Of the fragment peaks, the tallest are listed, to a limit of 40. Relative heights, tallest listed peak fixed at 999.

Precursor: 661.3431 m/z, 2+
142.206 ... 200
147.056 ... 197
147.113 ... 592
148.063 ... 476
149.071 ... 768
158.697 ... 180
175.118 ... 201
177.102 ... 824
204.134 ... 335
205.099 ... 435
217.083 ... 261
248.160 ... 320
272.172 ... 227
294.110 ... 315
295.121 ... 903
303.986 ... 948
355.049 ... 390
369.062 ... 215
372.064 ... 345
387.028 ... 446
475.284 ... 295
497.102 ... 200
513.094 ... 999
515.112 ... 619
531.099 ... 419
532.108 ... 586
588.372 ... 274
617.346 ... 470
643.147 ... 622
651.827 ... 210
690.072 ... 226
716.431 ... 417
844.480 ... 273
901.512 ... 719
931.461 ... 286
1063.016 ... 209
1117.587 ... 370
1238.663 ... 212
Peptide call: GFSEGQQLNITK (near certain, 99%)
Formula: C57H92N16O20; Precursor error: +3.2 ppm; Backbone bonds with an ion: 7 of 11; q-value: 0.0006; Protein: Ubiquitin carboxyl-terminal hydrolase MINDY-1 (mindy1, A3KQS4); Taxon: Danio rerio; Order not fixed by the main ion series: G1-F2, S3-E4, G5-Q6, N9-I10
Peak assignments:
147.113,y1
177.102,a2
205.099,b2
248.160,y2
475.284,y4
588.372,y5
716.431,y6
901.512,y8
1117.587,y10

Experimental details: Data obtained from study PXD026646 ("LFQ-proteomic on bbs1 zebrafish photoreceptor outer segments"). Sample organism: Danio rerio. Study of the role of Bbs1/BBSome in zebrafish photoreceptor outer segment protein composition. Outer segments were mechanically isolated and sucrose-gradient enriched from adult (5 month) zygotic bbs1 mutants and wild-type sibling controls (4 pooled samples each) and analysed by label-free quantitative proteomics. Outer segments isolated from dissected retinae, sucrose gradient enrichment, iST kit digestion (trypsin), iRT spike-in; nanoLC C18 (M-Class) on Q Exactive HF-X, DDA top20 HCD, label-free quantification. Experimental condition: material: photoreceptor outer segments (retina); genotype: bbs1 knockout; time: adult, 5 months; extract: sucrose gradient enriched outer segments. Peptides were generated by digestion with trypsin. The technique used to fragment the peptides was HCD.